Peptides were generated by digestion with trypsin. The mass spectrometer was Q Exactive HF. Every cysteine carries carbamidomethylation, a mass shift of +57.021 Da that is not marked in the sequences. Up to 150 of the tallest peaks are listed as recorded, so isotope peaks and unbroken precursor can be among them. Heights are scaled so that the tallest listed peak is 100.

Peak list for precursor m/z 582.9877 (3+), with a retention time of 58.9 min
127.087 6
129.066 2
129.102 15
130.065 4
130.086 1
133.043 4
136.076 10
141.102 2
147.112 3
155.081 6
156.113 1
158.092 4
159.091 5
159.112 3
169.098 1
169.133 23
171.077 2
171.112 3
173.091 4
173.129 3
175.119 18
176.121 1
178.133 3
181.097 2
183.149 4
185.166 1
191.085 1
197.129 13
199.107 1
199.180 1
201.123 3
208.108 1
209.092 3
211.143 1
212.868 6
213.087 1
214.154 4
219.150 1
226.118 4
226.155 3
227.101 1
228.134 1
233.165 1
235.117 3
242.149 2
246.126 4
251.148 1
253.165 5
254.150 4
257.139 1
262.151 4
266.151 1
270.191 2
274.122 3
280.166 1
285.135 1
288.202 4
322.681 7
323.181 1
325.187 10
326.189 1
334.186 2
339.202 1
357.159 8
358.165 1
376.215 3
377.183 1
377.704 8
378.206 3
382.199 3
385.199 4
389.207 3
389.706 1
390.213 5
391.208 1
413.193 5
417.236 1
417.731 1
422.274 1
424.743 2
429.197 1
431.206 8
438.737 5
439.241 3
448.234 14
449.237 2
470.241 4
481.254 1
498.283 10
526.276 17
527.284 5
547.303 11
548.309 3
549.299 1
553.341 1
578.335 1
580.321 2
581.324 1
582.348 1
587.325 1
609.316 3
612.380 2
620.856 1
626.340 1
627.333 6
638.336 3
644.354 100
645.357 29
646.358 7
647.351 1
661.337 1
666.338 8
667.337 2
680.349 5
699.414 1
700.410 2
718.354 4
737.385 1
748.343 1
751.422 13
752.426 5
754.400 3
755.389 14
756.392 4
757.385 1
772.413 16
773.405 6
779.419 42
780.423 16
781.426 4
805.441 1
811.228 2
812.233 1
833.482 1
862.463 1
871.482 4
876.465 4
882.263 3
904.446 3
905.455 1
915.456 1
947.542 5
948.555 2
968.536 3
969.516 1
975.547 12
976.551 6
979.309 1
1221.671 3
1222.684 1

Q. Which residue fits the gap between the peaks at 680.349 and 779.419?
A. The spacing comes out at 99.070. That corresponds to valine (V), residue mass 99.068.

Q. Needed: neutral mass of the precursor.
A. A neutral mass of 1745.941 Da follows from (m/z − 1.00728) × 3.

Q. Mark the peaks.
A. 127.087 int(PG-CO), 129.066 int(GA), 133.043 imm. C(cam), 155.081 int(PG), 158.092 y1-NH3, 169.133 int(VP-CO), 171.112 b2, 175.119 y1, 176.121 y1 M+1, 197.129 int(VP), 214.154 a3, 226.118 int(QP), 228.134 int(VQ), 235.117 int(HP), 242.149 b3, 246.126 int(CL-CO), 254.150 int(PGV), 257.139 int(FH-CO), 270.191 y2-H2O, 274.122 int(CL), 285.135 int(FH), 288.202 y2, 322.681 y5++, 323.181 y5++ M+1, 325.187 int(PVQ), 326.189 int(PVQ) M+1, 357.159 int(PVC), 358.165 int(PVC) M+1, 390.213 b8++, 391.208 int(HPGV), 413.193 int(GAFH), 431.206 y3-NH3, 438.737 b9++, 439.241 b9++ M+1, 448.234 y3, 449.237 y3 M+1, 470.241 int(PVCL), 498.283 a5, 526.276 b5, 527.284 b5 M+1, 547.303 y4, 548.309 y4 M+1, 627.333 y5-NH3, 644.354 y5, 645.357 y5 M+1, 646.358 y5 M+2, 680.349 b7, 751.422 a8, 752.426 a8 M+1, 755.389 y6-NH3, 756.392 y6-NH3 M+1, 772.413 y6, 779.419 b8, 780.423 b8 M+1, 781.426 b8 M+2, 871.482 y7, 876.465 b9, 947.542 a10, 968.536 y8, 975.547 b10, 976.551 b10 M+1, 1221.671 y11, 1222.684 y11 M+1

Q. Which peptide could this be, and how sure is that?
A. LGAFHPGVPVQPVCLR
Est. probability: 99%

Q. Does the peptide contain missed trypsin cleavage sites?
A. Zero.

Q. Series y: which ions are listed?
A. y1, y2, y3, y4, y5, y6, y7, y8 and y11.

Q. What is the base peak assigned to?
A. m/z 644.354 = y5; the last 5 residues (PVCLR), charge 1+.

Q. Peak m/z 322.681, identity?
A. m/z 322.681 represents y5++, namely the last 5 residues (PVCLR), charge 2+.